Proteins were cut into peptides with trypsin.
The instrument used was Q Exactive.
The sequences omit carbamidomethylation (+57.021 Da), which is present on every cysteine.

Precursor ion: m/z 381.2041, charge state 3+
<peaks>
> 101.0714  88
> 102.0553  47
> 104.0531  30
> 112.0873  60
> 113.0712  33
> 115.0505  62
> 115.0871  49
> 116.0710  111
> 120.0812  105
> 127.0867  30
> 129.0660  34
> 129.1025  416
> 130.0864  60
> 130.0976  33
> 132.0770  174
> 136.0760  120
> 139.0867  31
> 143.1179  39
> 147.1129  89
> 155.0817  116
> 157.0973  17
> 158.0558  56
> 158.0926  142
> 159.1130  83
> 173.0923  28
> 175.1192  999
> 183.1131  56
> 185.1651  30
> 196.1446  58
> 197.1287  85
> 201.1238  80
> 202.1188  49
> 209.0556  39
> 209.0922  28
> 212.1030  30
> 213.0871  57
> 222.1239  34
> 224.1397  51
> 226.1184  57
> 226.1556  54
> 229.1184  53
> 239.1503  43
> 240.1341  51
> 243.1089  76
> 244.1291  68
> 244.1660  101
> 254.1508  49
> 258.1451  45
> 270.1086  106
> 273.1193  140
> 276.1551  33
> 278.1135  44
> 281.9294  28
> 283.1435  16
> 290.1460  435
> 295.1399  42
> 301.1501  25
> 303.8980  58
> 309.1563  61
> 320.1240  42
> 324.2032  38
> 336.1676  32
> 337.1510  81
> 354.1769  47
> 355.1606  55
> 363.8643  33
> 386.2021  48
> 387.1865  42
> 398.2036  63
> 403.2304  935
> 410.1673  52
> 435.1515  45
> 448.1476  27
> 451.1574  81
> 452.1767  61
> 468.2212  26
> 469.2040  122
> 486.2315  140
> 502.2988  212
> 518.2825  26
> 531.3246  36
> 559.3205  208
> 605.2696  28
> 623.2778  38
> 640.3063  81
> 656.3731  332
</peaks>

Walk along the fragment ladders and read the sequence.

The precursor at m/z 381.2041 with charge 3+ has a neutral mass of 1140.590 Da.

y series, read from the C-terminus, beginning at water plus a proton (19.018):
y1 175.1192: +156.1014 = R
y2 290.1460: +115.0268 = D
y3 403.2304: +113.0844 = L/I
y4 502.2988: +99.0684 = V
y5 559.3205: +57.0217 = G
y6 656.3731: +97.0526 = P
Between the last y ion and the whole peptide (MH+): 485.22 = a gap of unknown composition

b series, reading in from the N-terminus, initial value a proton (1.007):
b2 243.1089: +242.1016 = possibly N + Q
b4 486.2315: +243.1226 = possibly D + K, or R + S
b6 640.3063: +154.0748 = possibly G + P

So far the sequence reads {242.1016}{243.1226}PGVLDR, with masses in place of the unread parts. L stands for leucine or isoleucine, which have the same mass.

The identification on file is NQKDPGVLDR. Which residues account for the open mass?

242.1016 = NQ (calculated 242.102)
243.1226 = KD (calculated 243.122)
The whole peptide comes to 1140.589 Da, against 1140.590 measured.

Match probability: 99%
Fragment annotation: y1 = 175.1192; y2 = 290.1460; y3 = 403.2304; y3++ = 202.1188; y4 = 502.2988; y5 = 559.3205; y6 = 656.3731; y7++ = 386.2021; b2 = 243.1089; b4 = 486.2315; b6 = 640.3063; y1-NH3 = 158.0926; y2-NH3 = 273.1193; b3-NH3 = 354.1769; b4-H2O = 468.2212; b4-NH3 = 469.2040; b5-H2O++ = 283.1435; b6-NH3 = 623.2778; int(PG-CO) = 127.0867; int(GV-CO) = 129.1025; int(PG) = 155.0817; int(GV) = 157.0973; int(LD-CO) = 201.1238; int(DP) = 213.0871; int(LD) = 229.1184; int(KD) = 244.1291; int(PGV) = 254.1508; int(DPG) = 270.1086; int(KDPG) = 398.2036; imm. Q = 101.0714; imm. R-NH3 = 112.0873